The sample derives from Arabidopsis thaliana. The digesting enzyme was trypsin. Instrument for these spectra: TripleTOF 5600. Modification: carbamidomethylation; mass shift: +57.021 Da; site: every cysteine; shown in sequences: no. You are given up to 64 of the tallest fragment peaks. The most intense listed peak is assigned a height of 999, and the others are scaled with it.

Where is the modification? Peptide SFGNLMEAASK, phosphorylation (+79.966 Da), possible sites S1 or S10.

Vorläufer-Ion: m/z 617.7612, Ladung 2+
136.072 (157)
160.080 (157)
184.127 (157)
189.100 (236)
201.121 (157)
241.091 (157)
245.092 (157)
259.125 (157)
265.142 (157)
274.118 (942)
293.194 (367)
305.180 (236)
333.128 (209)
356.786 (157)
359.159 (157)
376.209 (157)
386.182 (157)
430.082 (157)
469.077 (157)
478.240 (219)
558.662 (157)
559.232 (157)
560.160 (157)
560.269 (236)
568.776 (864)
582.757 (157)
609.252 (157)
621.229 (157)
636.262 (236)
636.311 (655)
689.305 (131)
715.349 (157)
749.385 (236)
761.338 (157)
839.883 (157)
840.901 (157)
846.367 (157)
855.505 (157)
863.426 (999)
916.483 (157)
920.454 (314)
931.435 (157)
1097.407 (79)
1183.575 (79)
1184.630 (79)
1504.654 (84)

The modification sits at S1, so the peptide is S[Phospho]FGNLMEAASK. Compatible with y6 at 636.311, y8 at 863.426 and y9 at 920.454: S1. Not compatible: S10.

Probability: 99%
Labelled peaks: 863.426 (y8), 274.118 (b3-98), 568.776 (p-98^2+), 636.311 (y6), 920.454 (y9), 305.180 (y3), 749.385 (y7), 609.252 (p-17^2+), 761.338 (b7-98)